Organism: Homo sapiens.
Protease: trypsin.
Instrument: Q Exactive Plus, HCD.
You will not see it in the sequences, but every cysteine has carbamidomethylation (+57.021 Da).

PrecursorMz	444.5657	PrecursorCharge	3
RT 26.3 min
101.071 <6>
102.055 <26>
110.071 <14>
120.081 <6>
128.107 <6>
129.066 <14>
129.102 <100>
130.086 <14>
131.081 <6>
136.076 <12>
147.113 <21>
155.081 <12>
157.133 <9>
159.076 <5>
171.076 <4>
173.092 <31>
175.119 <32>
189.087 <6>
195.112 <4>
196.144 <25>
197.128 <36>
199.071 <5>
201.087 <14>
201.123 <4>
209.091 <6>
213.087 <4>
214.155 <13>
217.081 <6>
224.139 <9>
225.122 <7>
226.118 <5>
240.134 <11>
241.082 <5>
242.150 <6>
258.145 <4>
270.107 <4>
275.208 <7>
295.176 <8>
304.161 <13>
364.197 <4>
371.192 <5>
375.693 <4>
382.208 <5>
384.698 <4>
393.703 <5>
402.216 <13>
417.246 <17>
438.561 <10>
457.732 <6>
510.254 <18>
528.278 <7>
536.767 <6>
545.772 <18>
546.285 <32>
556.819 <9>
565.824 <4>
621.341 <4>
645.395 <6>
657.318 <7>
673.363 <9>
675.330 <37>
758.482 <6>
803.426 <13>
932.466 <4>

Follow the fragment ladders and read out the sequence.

The 3+ precursor ion, m/z 444.5657, has neutral mass 1330.675 Da.

y ions: C-terminus first, starting mass water plus a proton (19.018):
y1 175.119: +156.101 = R
y2 304.161: +129.042 = E
y3 417.246: +113.085 = L/I
y4 546.285: +129.039 = E
y5 675.330: +129.045 = E
y6 803.426: +128.096 = K
y7 932.466: +129.040 = E
The last y ion falls 399.22 short of MH+, which corresponds to an unresolved gap

The steps fix [399.22 Da]EKEELER, where a mass stands for residues that they leave open. L = Leu or Ile.

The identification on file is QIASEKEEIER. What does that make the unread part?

Gap 399.22 -> QIAS (399.212)
The peptide's calculated mass is 1330.673 Da.

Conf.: 99%
Fragment ions: a1 at 101.071, immonium E at 102.055, y1 at 175.119, a2 at 214.155, b2-H2O at 224.139, b2-NH3 at 225.122, b2 at 242.150, b3-H2O at 295.176, y2 at 304.161, b4-H2O at 382.208, b7-H2O^2+ at 384.698, b7^2+ at 393.703, y6^2+ at 402.216, y3 at 417.246, precursor-H2O^3+ at 438.561, y7-H2O^2+ at 457.732, y8^2+ at 510.254, y4-H2O at 528.278, y9-H2O^2+ at 536.767, y9^2+ at 545.772, y4 at 546.285, y5-H2O at 657.318, y5 at 675.330, y6 at 803.426, y7 at 932.466